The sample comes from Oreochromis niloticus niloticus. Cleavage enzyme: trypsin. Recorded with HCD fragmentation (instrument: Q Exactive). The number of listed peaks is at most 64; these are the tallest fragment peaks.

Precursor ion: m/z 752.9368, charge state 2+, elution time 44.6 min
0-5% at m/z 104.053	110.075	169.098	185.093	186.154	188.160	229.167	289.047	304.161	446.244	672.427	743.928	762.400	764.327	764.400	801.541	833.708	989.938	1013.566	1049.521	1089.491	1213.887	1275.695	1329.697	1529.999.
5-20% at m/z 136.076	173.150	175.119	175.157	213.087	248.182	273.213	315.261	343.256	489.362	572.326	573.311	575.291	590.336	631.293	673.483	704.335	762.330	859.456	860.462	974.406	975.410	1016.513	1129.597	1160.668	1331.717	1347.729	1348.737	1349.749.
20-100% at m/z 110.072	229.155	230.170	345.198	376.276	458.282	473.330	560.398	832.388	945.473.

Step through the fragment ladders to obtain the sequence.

The 2+ precursor at m/z 752.9368 corresponds to a neutral mass of 1503.859 Da.

Starting from water plus a proton (19.018), the y series reads from the C-terminus:
y1 376.276: +357.258 = K(+229.16)
y2 489.362: +113.086 = L/I
y3 560.398: +71.036 = A
y4 673.483: +113.085 = L/I
y5 801.541: +128.058 = Q
y 1160.668: +359.127 = an open gap
Step from the last y ion to MH+: 344.20 = D with the terminal +229.16

The b-ion series, read from the N-terminus, with a start of 1.007 (one proton):
b1 345.198: +344.191 = D with the terminal +229.16
b2 446.244: +101.046 = T
b3 575.291: +129.047 = E
b4 704.335: +129.044 = E
b5 832.388: +128.053 = Q
b6 945.473: +113.085 = L/I
b7 1016.513: +71.040 = A
b8 1129.597: +113.084 = L/I
Between the last b ion and the whole peptide (MH+ - H2O): 357.26 = K(+229.16)

This spectrum was matched to (tmt)-DTEEQIAIK(tmt), which has a computed mass of 1503.855 Da. Note that the steps do not separate L from I.

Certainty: secure, 99%
Peak labels: y1 = 376.28, y2 = 489.36, y3 = 560.40, y4 = 673.48, y5 = 801.54, y8 = 1160.67, b1 = 345.20, b2 = 446.24, b3 = 575.29, b4 = 704.34, b5 = 832.39, b6 = 945.47, b7 = 1016.51, b8 = 1129.60, y8-NH3 2+ = 572.33, precursor-H2O 2+ = 743.93, whole tag = 230.17